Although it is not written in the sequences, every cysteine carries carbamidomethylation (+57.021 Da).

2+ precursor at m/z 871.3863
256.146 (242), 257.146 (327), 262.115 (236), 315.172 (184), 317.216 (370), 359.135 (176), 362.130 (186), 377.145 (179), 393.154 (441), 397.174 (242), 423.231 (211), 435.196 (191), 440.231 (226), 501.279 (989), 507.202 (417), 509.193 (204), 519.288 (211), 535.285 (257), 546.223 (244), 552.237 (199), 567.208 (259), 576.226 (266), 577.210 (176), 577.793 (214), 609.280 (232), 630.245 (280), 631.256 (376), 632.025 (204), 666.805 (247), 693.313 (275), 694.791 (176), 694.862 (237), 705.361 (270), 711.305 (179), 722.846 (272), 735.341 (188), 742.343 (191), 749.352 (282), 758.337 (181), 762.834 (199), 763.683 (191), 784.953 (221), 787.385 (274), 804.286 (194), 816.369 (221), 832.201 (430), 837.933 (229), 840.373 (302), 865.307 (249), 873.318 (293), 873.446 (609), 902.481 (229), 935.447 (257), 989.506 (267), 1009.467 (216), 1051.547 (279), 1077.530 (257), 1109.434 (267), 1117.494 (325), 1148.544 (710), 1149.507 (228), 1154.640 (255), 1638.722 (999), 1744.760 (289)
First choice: NFMNSPM(+15.99)AQADW(+15.99)VAK
Chance of being right: 70%
Lower-ranked matches: NFMNSP(+15.99)MAQADW(+15.99)VAK, probability 15%
The doubt is over which residue is modified.
From protein: Myosin-11 (Myh11, O08638) | Measured neutral mass: 1740.758 Da
Matched peaks, assuming the first:
  262.115 b2
  317.216 y3
  393.154 b3
  501.279 y4-H2O
  507.202 b4
  519.288 y4
  576.226 b5-H2O
  577.210 b5-NH3
  609.280 y11-H2O 2+
  666.805 y12-NH3 2+
  705.361 y6
  816.369 y7-NH3
  1148.544 y10

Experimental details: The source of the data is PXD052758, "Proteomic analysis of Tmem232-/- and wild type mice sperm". Sample: Mus musculus. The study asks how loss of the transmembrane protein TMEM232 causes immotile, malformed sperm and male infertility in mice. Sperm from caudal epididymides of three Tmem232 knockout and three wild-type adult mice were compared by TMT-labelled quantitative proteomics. Experimental condition: material: sperm from caudal epididymis; time: 8 weeks old; multiplexed genotypes: Tmem232 knockout and wild type. enzyme=trypsin. Spectrometer: timsTOF Pro. Charge deconvolution was applied to those fragments whose charge was readable.